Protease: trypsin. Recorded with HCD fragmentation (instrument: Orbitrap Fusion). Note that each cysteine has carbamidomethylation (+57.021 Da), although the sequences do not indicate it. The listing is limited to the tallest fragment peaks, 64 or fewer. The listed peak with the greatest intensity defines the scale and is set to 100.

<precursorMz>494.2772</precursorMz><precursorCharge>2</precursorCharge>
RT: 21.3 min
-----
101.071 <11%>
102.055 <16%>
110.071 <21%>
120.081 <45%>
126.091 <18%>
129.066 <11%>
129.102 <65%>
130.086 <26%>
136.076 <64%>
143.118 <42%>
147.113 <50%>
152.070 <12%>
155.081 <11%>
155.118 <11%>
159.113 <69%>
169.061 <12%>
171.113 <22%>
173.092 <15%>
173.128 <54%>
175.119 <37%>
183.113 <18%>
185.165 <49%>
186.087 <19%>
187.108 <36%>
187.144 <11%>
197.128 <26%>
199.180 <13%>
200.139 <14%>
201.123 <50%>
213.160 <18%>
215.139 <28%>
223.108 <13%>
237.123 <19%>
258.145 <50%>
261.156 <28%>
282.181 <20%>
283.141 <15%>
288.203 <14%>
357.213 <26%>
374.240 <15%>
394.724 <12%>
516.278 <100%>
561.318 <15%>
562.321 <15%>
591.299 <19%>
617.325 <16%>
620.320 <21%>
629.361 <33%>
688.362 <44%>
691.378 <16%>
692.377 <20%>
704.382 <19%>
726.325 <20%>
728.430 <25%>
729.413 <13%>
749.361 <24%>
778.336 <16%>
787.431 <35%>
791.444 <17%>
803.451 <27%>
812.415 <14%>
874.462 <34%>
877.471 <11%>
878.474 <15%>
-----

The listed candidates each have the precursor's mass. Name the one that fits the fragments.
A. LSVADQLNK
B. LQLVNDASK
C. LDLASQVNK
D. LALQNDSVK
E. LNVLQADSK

Answer: A, LSVADQLNK. Tally of matched b and y ions: 8 for A, 2 for B, 3 for C, 2 for D and 2 for E.

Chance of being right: 99%
Peak assignments: 101.071 (immonium Q), 129.102 (y(1)-H2O), 130.086 (y(1)-NH3), 147.113 (y(1)), 173.128 (a(2)), 183.113 (b(2)-H2O), 201.123 (b(2)), 258.145 (internal SVA), 261.156 (y(2)), 282.181 (b(3)-H2O), 357.213 (y(3)-NH3), 374.240 (y(3)), 617.325 (y(5)), 688.362 (y(6)), 787.431 (y(7)), 874.462 (y(8))